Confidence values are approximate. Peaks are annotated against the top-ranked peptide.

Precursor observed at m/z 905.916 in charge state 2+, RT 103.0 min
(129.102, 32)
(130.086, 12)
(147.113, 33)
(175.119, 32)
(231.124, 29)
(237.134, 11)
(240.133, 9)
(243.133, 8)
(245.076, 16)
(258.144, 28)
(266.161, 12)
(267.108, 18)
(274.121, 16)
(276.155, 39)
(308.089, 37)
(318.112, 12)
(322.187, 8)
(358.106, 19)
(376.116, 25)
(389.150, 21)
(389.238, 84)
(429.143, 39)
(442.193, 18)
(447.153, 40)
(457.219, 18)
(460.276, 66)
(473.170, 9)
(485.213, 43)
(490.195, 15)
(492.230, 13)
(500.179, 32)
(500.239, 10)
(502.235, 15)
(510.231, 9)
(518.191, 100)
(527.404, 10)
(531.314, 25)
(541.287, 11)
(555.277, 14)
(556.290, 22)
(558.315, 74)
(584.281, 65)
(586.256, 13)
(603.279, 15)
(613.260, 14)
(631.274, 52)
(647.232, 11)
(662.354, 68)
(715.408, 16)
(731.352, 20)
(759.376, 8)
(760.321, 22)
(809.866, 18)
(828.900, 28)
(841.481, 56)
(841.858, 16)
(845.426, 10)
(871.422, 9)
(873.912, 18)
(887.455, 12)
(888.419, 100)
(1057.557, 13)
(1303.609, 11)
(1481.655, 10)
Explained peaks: 147.113 y1, 276.155 y2, 492.230 y4, 841.858 y14++, 266.161 b2, 510.231 b4, 129.102 y1-H2O, 130.086 y1-NH3, 258.144 y2-H2O, 1481.655 y13-CH4SO, 809.866 y14-CH4SO++, 873.912 p-CH4SO++
Peptide: KHEDFLTTM(ox)EASEEK (high, 90%)
Molecular formula: C76H119N19O30S
Theoretical neutral mass: 1809.8091 Da
Cleavages seen: 6 of 14
Precursor neutral mass: 1809.817 Da
Order taken from the database: E3-D4, F5-A11, S12-E13

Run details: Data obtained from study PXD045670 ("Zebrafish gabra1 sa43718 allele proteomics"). The sample derives from Danio rerio. Conditions of this sample: material: whole brain homogenate. Digestion protease: trypsin. Instrument used: Q Exactive.